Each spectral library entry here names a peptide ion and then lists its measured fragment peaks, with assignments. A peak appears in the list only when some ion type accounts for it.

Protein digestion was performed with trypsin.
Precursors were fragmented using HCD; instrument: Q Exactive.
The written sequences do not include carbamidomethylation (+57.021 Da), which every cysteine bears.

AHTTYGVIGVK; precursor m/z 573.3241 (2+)
110.072/48 [Imm-H]; 129.103/52 [y1-H2O]; 130.087/17 [y1-NH3]; 136.076/17 [Imm-Y]; 147.113/33 [y1]; 181.109/24 [a2]; 185.092/8 [int(TT-H2O)]; 203.103/6 [int(TT)];
209.104/100 [b2]; 239.115/6 [int(HT)]; 246.182/5 [y2]; 292.141/5 [b3-H2O]; 303.204/16 [y3]; 310.151/11 [b3]; 416.290/12 [y4]; 528.795/16 [y10-H2O++];
537.799/10 [y10++]; 564.316/25 [p-H2O++]; 730.351/5 [b7]; 735.441/7 [y7]; 836.491/12 [y8]; 919.523/8 [y9-H2O]; 937.538/36 [y9]
Estimated confidence: 0.99

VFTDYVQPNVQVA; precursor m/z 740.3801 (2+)
101.072/39 [Imm-Q]; 120.081/100 [Imm-F]; 136.076/49 [Imm-Y]; 171.114/12 [y2-H2O]; 189.123/42 [y2]; 219.150/33 [a2]; 247.144/35 [b2]; 299.173/12 [y3-H2O];
300.154/22 [y3-NH3]; 311.172/39 [int(PNV)]; 317.184/11 [y3]; 364.151/11 [int(FTD)]; 378.167/13 [int(DYV)]; 380.147/13 [int(TDY)]; 439.230/65 [int(VQPN)]; 463.220/11 [b4];
479.215/20 [int(TDYV)]; 538.299/34 [int(PNVQV)]; 598.287/16 [a5]; 608.273/11 [b5-H2O]; 626.283/30 [b5]; 627.357/38 [y6]; 707.340/14 [b6-H2O]; 725.354/20 [b6];
835.398/17 [b7-H2O]; 853.414/27 [b7]
Estimated confidence: 0.99

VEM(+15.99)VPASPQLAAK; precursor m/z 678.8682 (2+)
101.071/5 [Imm-Q]; 102.055/5 [Imm-E]; 129.103/13 [y1-H2O]; 130.087/3 [y1-NH3]; 141.102/2 [int(PA-CO)]; 147.113/6 [y1]; 169.097/4 [int(PA)]; 185.129/2 [int(LA)];
197.128/3 [int(VP)]; 201.124/9 [a2]; 218.150/2 [y2]; 219.117/20 [int(M(+15.99)V-CO)]; 226.118/5 [int(PQ)]; 229.119/11 [b2]; 242.151/2 [int(QL)]; 247.111/10 [int(M(+15.99)V)];
259.073/3 [int(EM(+15.99)-H2O)]; 277.086/6 [int(EM(+15.99))]; 312.156/5 [b3-CH4SO]; 339.203/5 [int(PQL)]; 348.157/4 [a3]; 358.143/7 [b3-H2O]; 376.155/60 [b3]; 402.272/2 [y4];
410.240/3 [int(PQLA)]; 441.756/8 [y9++]; 447.229/10 [a4]; 475.221/5 [b4]; 594.323/5 [int(PASPQL)]; 627.387/9 [y6]; 643.315/2 [b6]; 714.408/7 [y7];
785.446/4 [y8]; 882.506/100 [y9]; 981.564/7 [y10]
Estimated confidence: 0.99

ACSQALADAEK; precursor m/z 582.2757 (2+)
101.071/8 [Imm-Q]; 102.056/5 [Imm-E]; 129.103/20 [y1-H2O]; 130.087/9 [y1-NH3]; 133.043/11 [Imm-C(cam)]; 147.113/25 [y1]; 157.134/75 [int(AL-CO)]; 185.129/25 [int(AL)];
198.088/5 [int(SQ-H2O)]; 200.104/5 [int(QA)]; 204.081/38 [a2]; 216.098/16 [int(SQ)]; 232.076/82 [b2]; 258.109/4 [int(ADA)]; 258.145/8 [y2-H2O]; 269.125/10 [int(SQA-H2O)];
276.156/9 [y2]; 287.135/13 [int(SQA)]; 319.108/7 [b3]; 347.194/26 [y3]; 371.191/5 [int(ALAD)]; 376.128/6 [int(CSQ)]; 414.221/4 [y8-H2O++]; 447.164/5 [b4];
457.733/10 [y9-H2O++]; 462.220/25 [y4]; 533.258/47 [y5]; 538.242/6 [y10-NH3++]; 546.750/6 [y10++]; 646.342/44 [y6]; 717.380/62 [y7]; 828.411/18 [y8-NH3];
845.439/15 [y8]; 915.438/5 [y9-NH3]; 932.470/100 [y9]
Estimated confidence: 0.99

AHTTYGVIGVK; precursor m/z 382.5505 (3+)
110.072/59 [Imm-H]; 129.103/99 [y1-H2O]; 130.087/40 [y1-NH3]; 136.076/100 [Imm-Y]; 143.118/10 [int(IG-CO)]; 147.113/80 [y1]; 157.097/9 [int(GV)]; 171.113/26 [int(IG)];
208.648/8 [y4++]; 209.104/35 [b2]; 239.115/14 [int(HT)]; 246.182/16 [y2]; 270.182/16 [int(GVI)]; 303.203/59 [y3]; 310.152/10 [b3]; 393.188/14 [b4-H2O];
411.197/8 [b4]; 416.288/59 [y4]; 572.380/17 [y6]; 613.273/15 [b6-H2O]; 631.285/22 [b6]
Estimated confidence: 0.99